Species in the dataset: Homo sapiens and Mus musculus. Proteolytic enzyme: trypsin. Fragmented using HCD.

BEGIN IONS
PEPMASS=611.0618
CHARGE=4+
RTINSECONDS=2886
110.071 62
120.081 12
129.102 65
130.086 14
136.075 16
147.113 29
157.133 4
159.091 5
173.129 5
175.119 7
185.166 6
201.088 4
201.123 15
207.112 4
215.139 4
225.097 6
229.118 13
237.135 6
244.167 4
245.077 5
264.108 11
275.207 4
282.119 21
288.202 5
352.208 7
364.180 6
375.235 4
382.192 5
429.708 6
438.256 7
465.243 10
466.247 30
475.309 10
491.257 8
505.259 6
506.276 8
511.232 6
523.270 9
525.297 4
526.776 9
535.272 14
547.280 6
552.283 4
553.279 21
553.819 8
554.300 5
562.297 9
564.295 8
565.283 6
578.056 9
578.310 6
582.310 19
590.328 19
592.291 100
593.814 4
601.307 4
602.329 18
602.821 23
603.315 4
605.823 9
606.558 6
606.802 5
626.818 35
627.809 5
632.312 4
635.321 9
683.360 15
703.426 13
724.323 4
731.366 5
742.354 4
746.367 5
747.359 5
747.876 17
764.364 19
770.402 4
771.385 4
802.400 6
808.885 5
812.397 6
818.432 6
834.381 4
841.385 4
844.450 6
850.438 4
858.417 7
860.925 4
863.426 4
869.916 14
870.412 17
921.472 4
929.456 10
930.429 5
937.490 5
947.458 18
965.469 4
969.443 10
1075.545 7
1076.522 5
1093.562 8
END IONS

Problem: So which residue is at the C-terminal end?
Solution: Residue: lysine (K).

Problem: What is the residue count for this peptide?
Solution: Residues: 22.

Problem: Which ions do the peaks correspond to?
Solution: 147.113 = y1+; 590.328 = y5+; 352.208 = y6++; 818.432 = y7+; 1076.522 = y9+; 844.450 = b8+; 491.257 = b9++; 526.776 = b10++; 562.297 = b11++; 626.818 = b12++; 683.360 = b13++; 747.876 = b14++; 812.397 = b15++; 869.916 = b16++; 129.102 = y1-H2O+; 130.086 = y1-NH3+; 929.456 = y8-H2O+; 465.243 = y8-H2O++; 606.558 = prec-H2O++++; 606.802 = prec-NH3++++; 110.071 = imm(H); 870.412 = b16++ 13C

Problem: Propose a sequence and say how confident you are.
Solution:
  ERLASLSSHAAELEEDLDTARK	0.99

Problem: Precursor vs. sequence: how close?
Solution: By calculation the m/z is 611.0621, which means an error of -0.5 ppm.

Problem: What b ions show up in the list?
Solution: b8, b9, b10, b11, b12, b13, b14, b15 and b16.

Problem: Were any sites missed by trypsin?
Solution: The chain stayed uncut after R2 and R21, which makes 2.

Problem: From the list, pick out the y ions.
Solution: y1, y5, y6, y7 and y9.